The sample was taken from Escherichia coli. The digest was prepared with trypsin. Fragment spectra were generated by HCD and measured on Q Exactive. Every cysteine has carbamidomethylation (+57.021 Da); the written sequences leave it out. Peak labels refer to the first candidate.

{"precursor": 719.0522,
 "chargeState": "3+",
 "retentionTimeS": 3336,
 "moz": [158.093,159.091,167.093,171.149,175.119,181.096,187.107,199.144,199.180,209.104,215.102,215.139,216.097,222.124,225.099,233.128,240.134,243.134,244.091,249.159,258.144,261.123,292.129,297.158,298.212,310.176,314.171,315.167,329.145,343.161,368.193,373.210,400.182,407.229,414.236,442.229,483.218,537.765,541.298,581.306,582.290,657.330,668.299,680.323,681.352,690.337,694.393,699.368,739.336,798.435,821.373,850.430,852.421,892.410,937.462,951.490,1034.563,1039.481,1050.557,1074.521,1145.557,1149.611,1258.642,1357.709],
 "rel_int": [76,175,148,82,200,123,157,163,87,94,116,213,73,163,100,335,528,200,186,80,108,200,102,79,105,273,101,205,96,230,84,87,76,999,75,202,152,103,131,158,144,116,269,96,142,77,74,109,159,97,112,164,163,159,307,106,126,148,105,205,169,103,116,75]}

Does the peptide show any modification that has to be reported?
Nope.

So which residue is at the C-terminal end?
Lysine (K).

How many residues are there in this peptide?
21 residues long.

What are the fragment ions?
310.176: y2 +YK
407.229: y3 +P
680.323: y6 +SAD
850.430: y8 +GL
937.462: y9 +S
1074.521: y10 +H
537.765: y10++
1145.557: y11 +A
1258.642: y12 +L
1357.709: y13 +V
258.144: b2 +EK
315.167: b3 +G
699.368: b7
798.435: b8 +V
240.134: b2-H2O
297.158: b3-H2O
368.193: b4-H2O
483.218: b5-H2O
582.290: b6-H2O
681.352: b7-H2O
171.149: int. VV-CO
187.107: int. DV-CO
199.144: int. VV
209.104: int. AH
215.102: int. DV
225.099: int. HS
233.128: int. PY-CO
244.091: int. GAD
261.123: int. PY
298.212: int. VVV
314.171: int. DVV
343.161: int. GADV

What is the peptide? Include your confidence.
EKGADVVVVLAHSGLSADPYK (confidence 0.99)

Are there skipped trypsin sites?
The peptide has 1, after K2.

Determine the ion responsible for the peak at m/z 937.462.
The ion at m/z 937.462 is y9, corresponding to the last 9 residues (SGLSADPYK), charge 1+.